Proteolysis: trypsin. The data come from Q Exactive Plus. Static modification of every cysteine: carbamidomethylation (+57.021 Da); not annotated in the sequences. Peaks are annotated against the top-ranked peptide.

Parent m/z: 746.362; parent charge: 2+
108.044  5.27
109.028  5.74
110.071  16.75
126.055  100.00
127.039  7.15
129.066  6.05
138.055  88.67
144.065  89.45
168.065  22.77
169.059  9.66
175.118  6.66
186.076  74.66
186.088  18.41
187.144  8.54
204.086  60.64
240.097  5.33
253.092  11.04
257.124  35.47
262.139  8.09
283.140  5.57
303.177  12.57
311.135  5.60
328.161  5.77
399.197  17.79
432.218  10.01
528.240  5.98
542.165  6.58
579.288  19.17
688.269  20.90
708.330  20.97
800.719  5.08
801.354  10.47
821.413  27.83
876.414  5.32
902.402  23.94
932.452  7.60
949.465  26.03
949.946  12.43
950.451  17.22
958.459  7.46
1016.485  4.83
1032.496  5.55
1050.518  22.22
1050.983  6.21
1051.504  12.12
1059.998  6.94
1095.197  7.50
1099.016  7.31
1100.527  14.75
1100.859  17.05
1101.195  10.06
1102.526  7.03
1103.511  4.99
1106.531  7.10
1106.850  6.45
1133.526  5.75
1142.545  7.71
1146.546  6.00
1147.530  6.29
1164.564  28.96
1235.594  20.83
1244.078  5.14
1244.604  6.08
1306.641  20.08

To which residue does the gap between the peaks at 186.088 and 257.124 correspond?
Observed 71.036, residue mass 71.037, matched to alanine (A).

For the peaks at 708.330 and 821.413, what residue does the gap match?
The residue matching the gap of 113.083 is leucine or isoleucine (L/I), residue mass 113.084.

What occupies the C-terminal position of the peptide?
Arginine [R].

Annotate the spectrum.
175.12 → y1
303.18 → y2
432.22 → y3
579.29 → y4
708.33 → y5
821.41 → y6
949.47 → y7
1050.52 → y8
1164.56 → y9
1235.59 → y10
1306.64 → y11
186.09 → b2
257.12 → b3
328.16 → b4
932.45 → y7-NH3
1146.55 → y9-H2O
1147.53 → y9-NH3
169.06 → b2-NH3
240.10 → b3-NH3
311.14 → b4-NH3

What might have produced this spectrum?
{"GQAANTQLEFEQR": "firm, 99%"}

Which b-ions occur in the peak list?
b2, b3 and b4.

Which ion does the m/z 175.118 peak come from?
The m/z 175.118 peak is y1, meaning the last residue (R), charge 1+.

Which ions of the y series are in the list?
y1, y2, y3, y4, y5, y6, y7, y8, y9, y10 and y11.

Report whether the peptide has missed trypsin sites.
It has none.